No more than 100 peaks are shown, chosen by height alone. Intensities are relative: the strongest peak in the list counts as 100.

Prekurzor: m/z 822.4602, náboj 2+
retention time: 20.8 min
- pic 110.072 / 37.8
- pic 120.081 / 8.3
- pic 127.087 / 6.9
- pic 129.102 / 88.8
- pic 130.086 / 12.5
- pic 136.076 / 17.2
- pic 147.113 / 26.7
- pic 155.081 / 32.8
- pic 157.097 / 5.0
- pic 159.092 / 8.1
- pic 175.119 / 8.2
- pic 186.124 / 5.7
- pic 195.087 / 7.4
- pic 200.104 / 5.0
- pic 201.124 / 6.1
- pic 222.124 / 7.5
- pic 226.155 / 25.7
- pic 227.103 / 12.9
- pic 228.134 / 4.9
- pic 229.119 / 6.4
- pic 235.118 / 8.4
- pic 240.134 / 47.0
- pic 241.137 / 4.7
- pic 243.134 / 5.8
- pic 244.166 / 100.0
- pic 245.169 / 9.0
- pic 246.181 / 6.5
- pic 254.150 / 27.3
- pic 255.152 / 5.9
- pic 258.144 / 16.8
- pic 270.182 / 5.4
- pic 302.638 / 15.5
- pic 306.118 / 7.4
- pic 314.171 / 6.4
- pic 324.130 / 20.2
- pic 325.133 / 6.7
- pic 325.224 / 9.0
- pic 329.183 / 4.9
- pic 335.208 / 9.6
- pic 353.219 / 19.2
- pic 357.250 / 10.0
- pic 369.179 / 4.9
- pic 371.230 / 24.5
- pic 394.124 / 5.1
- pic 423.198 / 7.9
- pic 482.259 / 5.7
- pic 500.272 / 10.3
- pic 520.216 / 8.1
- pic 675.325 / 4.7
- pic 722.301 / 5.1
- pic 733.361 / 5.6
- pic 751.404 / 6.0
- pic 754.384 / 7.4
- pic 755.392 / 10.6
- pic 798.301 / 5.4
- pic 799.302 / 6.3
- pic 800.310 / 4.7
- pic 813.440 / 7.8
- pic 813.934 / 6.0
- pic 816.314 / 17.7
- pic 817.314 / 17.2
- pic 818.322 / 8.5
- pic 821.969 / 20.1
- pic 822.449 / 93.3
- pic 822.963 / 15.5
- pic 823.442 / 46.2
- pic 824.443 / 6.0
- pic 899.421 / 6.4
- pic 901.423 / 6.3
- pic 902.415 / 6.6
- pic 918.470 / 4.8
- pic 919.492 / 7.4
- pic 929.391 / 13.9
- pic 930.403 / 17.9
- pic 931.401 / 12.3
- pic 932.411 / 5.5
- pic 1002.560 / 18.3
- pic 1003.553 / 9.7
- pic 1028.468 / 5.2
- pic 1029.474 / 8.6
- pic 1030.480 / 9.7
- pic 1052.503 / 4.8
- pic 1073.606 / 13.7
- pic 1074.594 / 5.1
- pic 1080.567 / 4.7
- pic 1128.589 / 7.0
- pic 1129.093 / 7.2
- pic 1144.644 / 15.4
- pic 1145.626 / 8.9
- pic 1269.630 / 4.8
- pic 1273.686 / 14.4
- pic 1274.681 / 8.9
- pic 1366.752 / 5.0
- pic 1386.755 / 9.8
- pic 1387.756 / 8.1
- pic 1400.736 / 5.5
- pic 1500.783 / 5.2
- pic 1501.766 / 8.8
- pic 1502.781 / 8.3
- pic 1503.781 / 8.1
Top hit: EKLEAAGC(+57.02)TLTLLPK (0.99)
Modifications: carbamidomethylation on C8
Elemental formula: C72H126N18O23S
Error: +5.7 ppm
Intensity explained: 39%
Bond coverage: 8 of 14
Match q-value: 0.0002
Species: Brachypodium distachyon
What each peak is: 244.166 (y2), 129.102 (y1-H2O), 240.134 (b2-H2O), 147.113 (y1), 226.155 (y2-H2O), 371.230 (b3), 353.219 (b3-H2O), 1002.560 (y9), 258.144 (b2), 1144.644 (y11), 1273.686 (y12), 1073.606 (y10), 130.086 (y1-NH3), 500.272 (b4), 357.250 (y3), 1386.755 (y13), 245.169 (y2 iso1), 1274.681 (y12 iso1), 1387.756 (y13 iso1), 813.440 (precursor-H2O++), 314.171 (int(LEA)), 482.259 (b4-H2O), 1400.736 (b13), 200.104 (int(AAG)), 1269.630 (b12-H2O), 241.137 (b2-H2O iso1)
Looks chimeric with: EGHVDYDLVPGVVYTHPEVASVGKTEEQVK/4 at m/z 821.17, with 246.181 (y2), 324.130 (b3), 423.198 (b4), 816.314 (b7), 1028.468 (b9), 1500.783 (y14)

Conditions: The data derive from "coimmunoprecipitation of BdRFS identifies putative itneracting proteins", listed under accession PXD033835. The sample is from Brachypodium distachyon. Protease: trypsin. Note that the data were acquired on Q Exactive HF with HCD fragmentation.